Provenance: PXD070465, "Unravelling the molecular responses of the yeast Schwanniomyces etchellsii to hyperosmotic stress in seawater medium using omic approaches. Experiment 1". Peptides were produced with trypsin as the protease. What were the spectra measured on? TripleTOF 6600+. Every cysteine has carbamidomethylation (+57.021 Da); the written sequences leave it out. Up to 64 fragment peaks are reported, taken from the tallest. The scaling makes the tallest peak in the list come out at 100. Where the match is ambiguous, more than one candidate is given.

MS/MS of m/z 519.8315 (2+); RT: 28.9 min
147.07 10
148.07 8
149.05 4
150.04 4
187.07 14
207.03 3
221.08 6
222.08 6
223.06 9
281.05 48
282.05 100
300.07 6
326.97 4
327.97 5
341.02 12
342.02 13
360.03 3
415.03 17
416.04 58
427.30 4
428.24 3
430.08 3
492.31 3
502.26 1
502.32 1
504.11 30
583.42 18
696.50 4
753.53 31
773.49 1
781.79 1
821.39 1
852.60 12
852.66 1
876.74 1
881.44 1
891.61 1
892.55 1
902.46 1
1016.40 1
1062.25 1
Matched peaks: 187.07 [b2]; 583.42 [y5]; 696.50 [y6]; 753.53 [y7]; 852.60 [y8]; 892.55 [b9]
Rank 1: DAVGLPILIK
Chance of being right: 99%
Not ruled out: none
PTMs: none | Formula: C49H87N11O13 | Calculated mass: 1037.6485 Da | Error: -0.0 ppm | Explained intensity: 18% | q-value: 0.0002